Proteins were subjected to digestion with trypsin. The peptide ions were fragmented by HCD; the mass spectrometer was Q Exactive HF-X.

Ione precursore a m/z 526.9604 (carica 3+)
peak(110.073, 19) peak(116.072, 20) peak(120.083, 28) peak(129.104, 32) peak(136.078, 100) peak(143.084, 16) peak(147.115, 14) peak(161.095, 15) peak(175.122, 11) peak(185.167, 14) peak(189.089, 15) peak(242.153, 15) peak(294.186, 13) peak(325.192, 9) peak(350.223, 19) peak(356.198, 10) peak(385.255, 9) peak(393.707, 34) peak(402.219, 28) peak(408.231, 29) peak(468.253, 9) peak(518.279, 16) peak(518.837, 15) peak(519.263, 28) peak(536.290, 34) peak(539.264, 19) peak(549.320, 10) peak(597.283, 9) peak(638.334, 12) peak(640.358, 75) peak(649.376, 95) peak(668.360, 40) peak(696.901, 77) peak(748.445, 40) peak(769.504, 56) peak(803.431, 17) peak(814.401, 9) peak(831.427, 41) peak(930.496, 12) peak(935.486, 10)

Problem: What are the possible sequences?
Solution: {"VLHFNGYVLQNFK": 0.99}

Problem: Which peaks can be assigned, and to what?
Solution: imm(Y) (136.078) | y5 (649.376) | b7 (831.427) | b6 (668.360) | y6 (748.445) | y4 (536.290) | y1-H2O (129.104) | y3 (408.231) | imm(F) (120.083) | y4-NH3 (519.263) | imm(H) (110.073) | b3 (350.223) | a7 (803.431) | y4-H2O (518.279) | int(LQ) (242.153) | a2 (185.167) | y1 (147.115) | y2 (294.186) | b8 (930.496) | int(LQN) (356.198) | y5²⁺ (325.192) | b7-NH3 (814.401)

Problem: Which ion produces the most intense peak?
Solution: That peak, m/z 136.078, is imm(Y): the immonium ion of tyrosine.

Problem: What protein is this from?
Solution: NanoRNase (Oligoribonuclease), 3',5'-bisphosphate nucleotidase (nrnA, A0A2X0QQ47, Brochothrix thermosphacta), residues 197 to 209 (shared; other genes: 1).

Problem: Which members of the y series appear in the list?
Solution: y1, y2, y3, y4, y5 and y6.

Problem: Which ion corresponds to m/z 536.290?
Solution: The peak at m/z 536.290 comes from y4, that is, the last 4 residues (QNFK), charge 1+.